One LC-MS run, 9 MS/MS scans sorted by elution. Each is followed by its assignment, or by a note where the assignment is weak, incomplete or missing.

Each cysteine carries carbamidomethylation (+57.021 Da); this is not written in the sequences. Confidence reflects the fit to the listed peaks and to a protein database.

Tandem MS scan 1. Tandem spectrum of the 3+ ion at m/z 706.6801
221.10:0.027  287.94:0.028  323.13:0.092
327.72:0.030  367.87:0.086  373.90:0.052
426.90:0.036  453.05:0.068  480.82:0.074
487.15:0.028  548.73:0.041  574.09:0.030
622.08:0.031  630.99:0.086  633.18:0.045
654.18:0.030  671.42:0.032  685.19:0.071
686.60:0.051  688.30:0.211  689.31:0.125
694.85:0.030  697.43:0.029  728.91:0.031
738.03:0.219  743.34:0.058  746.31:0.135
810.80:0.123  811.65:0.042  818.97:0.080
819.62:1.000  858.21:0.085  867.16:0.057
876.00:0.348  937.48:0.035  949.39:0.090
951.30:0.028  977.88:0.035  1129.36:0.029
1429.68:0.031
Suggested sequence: YGFIYVDRDNEGN[Deamidated]GTLKR
How sure: very likely
Monoisotopic mass: 2117.0178 Da
Error: +0.3 ppm
Share of listed intensity explained: 71%
Protein match: 6-phospho-beta-glucosidase (C8U37_104112, A0A2T5INR2)
Taxon: Trichococcus patagoniensis
Peak annotations: 221.10 -> b2; 367.87 -> b3; 574.09 -> y5; 630.99 -> y11^2; 686.60 -> b11^2; 688.30 -> y12^2; 728.91 -> y13-H2O^2; 738.03 -> y13^2; 743.34 -> b6; 746.31 -> y7; 810.80 -> y14-NH3^2 or y14-H2O^2; 819.62 -> y14^2; 858.21 -> b7; 876.00 -> y15^2; 949.39 -> y16^2; 977.88 -> y17^2; 1129.36 -> b9; 1429.68 -> b12

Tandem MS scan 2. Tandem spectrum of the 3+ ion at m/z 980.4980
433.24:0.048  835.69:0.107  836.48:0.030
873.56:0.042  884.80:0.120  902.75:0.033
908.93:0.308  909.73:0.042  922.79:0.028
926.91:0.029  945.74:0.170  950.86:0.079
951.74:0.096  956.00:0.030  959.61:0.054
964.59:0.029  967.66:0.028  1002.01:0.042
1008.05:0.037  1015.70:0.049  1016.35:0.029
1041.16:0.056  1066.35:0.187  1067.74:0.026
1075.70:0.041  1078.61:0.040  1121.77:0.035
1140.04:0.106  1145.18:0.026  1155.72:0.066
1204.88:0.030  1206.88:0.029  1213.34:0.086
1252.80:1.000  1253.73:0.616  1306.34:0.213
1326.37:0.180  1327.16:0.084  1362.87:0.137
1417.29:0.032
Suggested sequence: TIIGEDCFIGSGSELSNTTIGDRVQIR picked at isotope +1
How sure: very likely
Monoisotopic mass: 2937.4502 Da
Share of listed intensity explained: 30%
Protein match: Bifunctional protein GlmU (glmU, A0A2T5IPB8)
Taxon: Trichococcus patagoniensis
Peak annotations: 873.56 -> y16^2; 908.93 -> y25^3; 945.74 -> y18^2; 1002.01 -> y19^2; 1075.70 -> y20^2; 1078.61 -> a10; 1155.72 -> y21^2; 1213.34 -> y22^2; 1306.34 -> y24^2; 1326.37 -> b25^2; 1362.87 -> y25^2

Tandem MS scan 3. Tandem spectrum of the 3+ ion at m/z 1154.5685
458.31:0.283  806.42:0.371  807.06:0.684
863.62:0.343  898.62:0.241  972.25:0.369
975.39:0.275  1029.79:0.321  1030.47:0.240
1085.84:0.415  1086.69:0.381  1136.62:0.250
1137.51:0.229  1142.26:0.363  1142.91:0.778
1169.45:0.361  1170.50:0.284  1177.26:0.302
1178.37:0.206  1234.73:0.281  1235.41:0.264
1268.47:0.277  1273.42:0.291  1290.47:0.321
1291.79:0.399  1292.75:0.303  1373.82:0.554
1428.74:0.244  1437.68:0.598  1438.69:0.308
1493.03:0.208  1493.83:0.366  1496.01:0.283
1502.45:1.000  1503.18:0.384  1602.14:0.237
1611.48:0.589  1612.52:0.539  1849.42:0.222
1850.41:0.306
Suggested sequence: EINDDKYDAIILNFANPDMVGHSGMLEPTIK picked at isotope +1
How sure: toss-up
Other candidates: EINDDKYDAIILN[Deamidated]FANPDMVGHSGMLEPTIK - long shot; EIN[Deamidated]DDKYDAIILNFANPDMVGHSGMLEPTIK - long shot
Protein match: 2,3-bisphosphoglycerate-independent phosphoglycerate mutase (gpmI, A0A2T5IN72)
Taxon: Trichococcus patagoniensis
Peak annotations, assuming the first: 458.31 -> y4; 806.42 -> y15^2; 863.62 -> y16^2; 898.62 -> y17^2; 972.25 -> y18^2; 975.39 -> y9; 1029.79 -> y19^2; 1085.84 -> y20^2; 1142.91 -> y21^2; 1169.45 -> y11; 1170.50 -> y11 M+1; 1177.26 -> b10; 1178.37 -> b10 M+1; 1234.73 -> y23^2 or b22-H2O^2; 1268.47 -> y12; 1273.42 -> b11-NH3; 1290.47 -> b11; 1291.79 -> y24^2; 1373.82 -> y25^2; 1428.74 -> b26-H2O^2 or y26-H2O^2; 1437.68 -> y26^2 or b26^2; 1493.03 -> b27-H2O^2; 1502.45 -> b27^2; 1611.48 -> y15; 1612.52 -> y15 M+1

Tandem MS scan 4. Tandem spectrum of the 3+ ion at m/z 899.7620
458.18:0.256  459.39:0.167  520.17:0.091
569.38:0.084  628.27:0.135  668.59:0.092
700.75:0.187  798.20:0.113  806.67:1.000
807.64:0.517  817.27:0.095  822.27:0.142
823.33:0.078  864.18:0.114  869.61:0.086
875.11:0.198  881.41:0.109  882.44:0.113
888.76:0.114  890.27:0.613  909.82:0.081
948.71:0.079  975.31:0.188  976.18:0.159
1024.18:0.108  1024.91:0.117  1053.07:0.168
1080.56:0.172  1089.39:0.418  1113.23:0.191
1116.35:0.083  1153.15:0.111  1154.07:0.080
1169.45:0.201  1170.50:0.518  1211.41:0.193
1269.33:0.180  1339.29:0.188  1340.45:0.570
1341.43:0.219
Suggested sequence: SDVFAPFEEEN[Deamidated]GITIVAEVGNSSER
How sure: long shot
Peak annotations: 520.17 -> b5; 948.71 -> y9; 975.31 -> b18^2; 1024.91 -> b19^2; 1080.56 -> y20-H2O^2; 1089.39 -> y20^2

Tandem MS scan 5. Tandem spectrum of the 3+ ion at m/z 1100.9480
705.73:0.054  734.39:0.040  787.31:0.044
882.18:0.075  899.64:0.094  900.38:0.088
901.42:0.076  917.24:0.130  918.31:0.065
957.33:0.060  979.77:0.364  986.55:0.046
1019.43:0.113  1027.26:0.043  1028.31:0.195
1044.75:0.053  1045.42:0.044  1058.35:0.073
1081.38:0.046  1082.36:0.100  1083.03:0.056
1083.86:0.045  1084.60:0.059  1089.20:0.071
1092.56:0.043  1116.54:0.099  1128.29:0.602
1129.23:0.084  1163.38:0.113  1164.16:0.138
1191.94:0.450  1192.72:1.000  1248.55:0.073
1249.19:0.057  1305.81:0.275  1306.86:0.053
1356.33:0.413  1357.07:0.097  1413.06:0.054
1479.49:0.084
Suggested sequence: FLNTLTNLGAAPEPNLTVLWSTKLPEGFKK picked at isotope +1
How sure: very likely
Monoisotopic mass: 3298.7965 Da
Share of listed intensity explained: 49%
Protein match: Formate acetyltransferase (C8U37_10827, A0A2T5IKY9)
Taxon: Trichococcus patagoniensis
Peak annotations: 787.31 -> b7-NH3; 899.64 -> b8-H2O; 900.38 -> b8-NH3; 979.77 -> y17^2; 1045.42 -> b10; 1092.56 -> y19^2; 1116.54 -> b11; 1128.29 -> y20^2; 1163.38 -> y21^2; 1191.94 -> y22^2; 1248.55 -> y23^2; 1305.81 -> y24^2; 1356.33 -> y25^2; 1413.06 -> y26^2

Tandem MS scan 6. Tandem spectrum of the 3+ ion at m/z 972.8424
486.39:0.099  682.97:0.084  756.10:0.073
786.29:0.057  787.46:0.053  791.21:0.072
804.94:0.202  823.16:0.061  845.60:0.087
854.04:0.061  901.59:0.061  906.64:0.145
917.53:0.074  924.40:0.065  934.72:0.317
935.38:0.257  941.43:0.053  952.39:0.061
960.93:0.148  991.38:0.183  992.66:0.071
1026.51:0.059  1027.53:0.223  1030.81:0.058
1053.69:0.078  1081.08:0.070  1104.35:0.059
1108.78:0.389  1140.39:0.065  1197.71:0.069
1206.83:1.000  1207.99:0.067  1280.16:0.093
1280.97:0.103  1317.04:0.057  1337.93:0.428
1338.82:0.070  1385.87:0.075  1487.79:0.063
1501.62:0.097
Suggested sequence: QLDFPVYALGTEANPVDIAKQAVEQAK picked at isotope +1
How sure: toss-up
Other candidates: Q[Deamidated]LDFPVYALGTEANPVDIAKQAVEQAK - long shot; QLDFPVYALGTEANPVDIAKQ[Deamidated]AVEQAK - long shot; QLDFPVYALGTEANPVDIAKQAVEQ[Deamidated]AK - long shot
Peak annotations, assuming the first: 756.10 -> y14^2; 804.94 -> y23^3; 845.60 -> b7-H2O; 854.04 -> y24^3; 901.59 -> y8; 906.64 -> y17^2; 917.53 -> b8-NH3; 935.38 -> y18^2; 991.38 -> y19^2; 1027.53 -> y20^2; 1108.78 -> y21^2; 1197.71 -> y23-H2O^2; 1206.83 -> y23^2; 1280.16 -> y24^2; 1337.93 -> y25^2; 1501.62 -> b14-H2O

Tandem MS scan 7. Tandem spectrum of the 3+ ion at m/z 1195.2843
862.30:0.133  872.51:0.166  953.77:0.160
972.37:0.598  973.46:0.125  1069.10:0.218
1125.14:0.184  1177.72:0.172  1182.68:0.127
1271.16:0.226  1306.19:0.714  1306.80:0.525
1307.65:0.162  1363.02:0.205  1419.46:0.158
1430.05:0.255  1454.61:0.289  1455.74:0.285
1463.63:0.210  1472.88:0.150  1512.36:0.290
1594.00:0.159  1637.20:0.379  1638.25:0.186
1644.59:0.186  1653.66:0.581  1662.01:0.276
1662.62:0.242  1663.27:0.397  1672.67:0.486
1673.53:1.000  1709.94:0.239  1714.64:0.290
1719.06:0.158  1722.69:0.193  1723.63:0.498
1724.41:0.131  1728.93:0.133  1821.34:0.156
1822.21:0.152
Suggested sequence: HTASYDALIAQYLTNVVGETEPEKLTVTYDLK picked at isotope +1
How sure: very likely
Monoisotopic mass: 3581.8141 Da
Share of listed intensity explained: 56%
Protein match: Bifunctional purine biosynthesis protein PurH (purH, A0A2T5III6)
Taxon: Trichococcus patagoniensis
Peak annotations: 872.51 -> b16-H2O^2; 972.37 -> b9; 973.46 -> b9 M+1; 1125.14 -> y20^2; 1306.19 -> y23^2; 1306.80 -> y11; 1307.65 -> y11 M+1; 1363.02 -> y24^2; 1419.46 -> y25^2; 1454.61 -> y26^2; 1463.63 -> b27-H2O^2; 1472.88 -> b27^2; 1512.36 -> y27^2; 1594.00 -> y28^2; 1637.20 -> y29^2; 1644.59 -> b15-H2O; 1662.62 -> b15 or b30^2; 1672.67 -> y30^2; 1709.94 -> b31-H2O^2; 1719.06 -> b31^2; 1722.69 -> y15; 1723.63 -> y31^2

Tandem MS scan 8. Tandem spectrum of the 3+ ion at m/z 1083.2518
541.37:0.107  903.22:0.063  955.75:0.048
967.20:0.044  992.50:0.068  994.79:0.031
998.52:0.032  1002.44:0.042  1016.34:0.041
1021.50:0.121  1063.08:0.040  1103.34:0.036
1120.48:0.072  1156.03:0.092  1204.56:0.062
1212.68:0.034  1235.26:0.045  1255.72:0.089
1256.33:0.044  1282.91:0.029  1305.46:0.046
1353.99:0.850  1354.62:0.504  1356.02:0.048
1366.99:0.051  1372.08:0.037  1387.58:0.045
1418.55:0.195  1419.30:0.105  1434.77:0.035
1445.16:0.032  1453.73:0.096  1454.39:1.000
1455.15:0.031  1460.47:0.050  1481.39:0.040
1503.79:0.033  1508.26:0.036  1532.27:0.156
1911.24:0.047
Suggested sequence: AIGVAEPVSIAIDTFGTSEYPEATLIEAVRK
How sure: very likely
Monoisotopic mass: 3246.7024 Da
Error: +9.6 ppm
Share of listed intensity explained: 60%
Protein match: S-adenosylmethionine synthase (metK, A0A2T5IKM0)
Taxon: Trichococcus patagoniensis
Peak annotations: 541.37 -> b6; 903.22 -> y25^3; 1002.44 -> b20-H2O^2; 1120.48 -> y20^2; 1156.03 -> y21^2; 1212.68 -> y22^2; 1255.72 -> y23^2; 1353.99 -> y25^2; 1418.55 -> y26^2; 1445.16 -> y27-H2O^2; 1454.39 -> y27^2; 1503.79 -> y28^2; 1532.27 -> y29^2

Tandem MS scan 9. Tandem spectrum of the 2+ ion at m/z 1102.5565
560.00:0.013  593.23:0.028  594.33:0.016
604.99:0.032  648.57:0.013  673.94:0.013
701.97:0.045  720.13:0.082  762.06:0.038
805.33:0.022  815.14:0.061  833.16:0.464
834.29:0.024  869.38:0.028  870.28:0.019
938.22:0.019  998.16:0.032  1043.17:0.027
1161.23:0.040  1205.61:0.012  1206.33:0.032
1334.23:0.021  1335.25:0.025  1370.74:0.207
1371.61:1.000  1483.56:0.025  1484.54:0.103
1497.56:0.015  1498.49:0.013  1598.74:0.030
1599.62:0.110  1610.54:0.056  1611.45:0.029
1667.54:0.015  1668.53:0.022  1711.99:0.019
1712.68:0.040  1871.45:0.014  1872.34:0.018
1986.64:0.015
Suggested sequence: AAADYLDIPLYQYLGGFN[Deamidated]AK
How sure: likely
Other candidates: AAADYLDIPLYQ[Deamidated]YLGGFNAK - long shot; AAADYLDIPLYQYLGGFNAK picked at isotope +1 - long shot
Protein match: Enolase (eno, A0A2T5IN80)
Taxon: Trichococcus patagoniensis
Peak annotations, assuming the first: 604.99 -> b6; 701.97 -> b7-H2O; 720.13 -> b7; 815.14 -> b8-H2O; 833.16 -> b8; 834.29 -> b8 M+1; 998.16 -> y9; 1043.17 -> b10; 1161.23 -> y10; 1206.33 -> b11; 1371.61 -> y12; 1484.54 -> y13; 1497.56 -> b13; 1498.49 -> b13 M+1; 1599.62 -> y14; 1610.54 -> b14; 1611.45 -> b14 M+1; 1667.54 -> b15; 1712.68 -> y15; 1986.64 -> b18

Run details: This sample is of Trichococcus patagoniensis origin. Sample conditions: strain: DSM 18806T; material: cells; treatment: growth at 30 °C; extract: French press lysate, in-gel tryptic digest; fraction: gel slice b. The protease used was trypsin. The spectra come from LTQ Orbitrap, and fragmentation was by CID. Expect fragment mass errors of up to 0.5 m/z.